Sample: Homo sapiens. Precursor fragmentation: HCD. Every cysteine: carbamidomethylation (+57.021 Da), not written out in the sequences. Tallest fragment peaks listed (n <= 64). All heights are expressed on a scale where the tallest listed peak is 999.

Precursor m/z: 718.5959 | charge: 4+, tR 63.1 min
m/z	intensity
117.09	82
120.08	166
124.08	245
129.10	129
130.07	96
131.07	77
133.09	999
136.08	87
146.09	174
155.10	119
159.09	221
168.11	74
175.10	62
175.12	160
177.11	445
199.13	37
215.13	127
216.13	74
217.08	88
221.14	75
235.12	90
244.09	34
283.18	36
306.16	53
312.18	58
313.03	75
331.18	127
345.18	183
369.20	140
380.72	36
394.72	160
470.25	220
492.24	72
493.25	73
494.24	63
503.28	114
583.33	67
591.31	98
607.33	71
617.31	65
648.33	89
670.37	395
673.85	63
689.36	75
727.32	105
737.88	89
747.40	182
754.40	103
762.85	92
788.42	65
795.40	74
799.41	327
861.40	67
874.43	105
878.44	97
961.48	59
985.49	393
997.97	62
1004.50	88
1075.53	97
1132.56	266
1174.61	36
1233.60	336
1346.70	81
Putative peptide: [+42.0106]-VPHAWVMTCGTDGAITFWESLTGHR
Conf.: 0.99
Molecular formula: C128H187N35O37S2
Calculated mass: 2870.3269 Da
Share of listed intensity explained: 42%
Backbone bonds with an ion: 14 of 24
From protein: Centrosomal protein of 76 kDa (CEP76, Q8TAP6)
Residues: 406-430
Precursor neutral mass: 2870.354 Da
Ion assignments: y1 at 175.12, y2 at 312.18, y3 at 369.20, y4 at 470.25, y5 at 583.33, y6 at 670.37, y7 at 799.41, y8 at 985.49, y8^2+ at 493.25, y9 at 1132.56, y10 at 1233.60, y10^2+ at 617.31, y11 at 1346.70, y11^2+ at 673.85, y13^2+ at 737.88, y14^2+ at 795.40, y16^2+ at 874.43, b16-H2O^2+ at 861.40, int(DGA) at 244.09, int(PHA) at 306.16, int(PHAW) at 492.24, int(PHAWV) at 591.31, imm(F) at 120.08, imm(W) at 159.09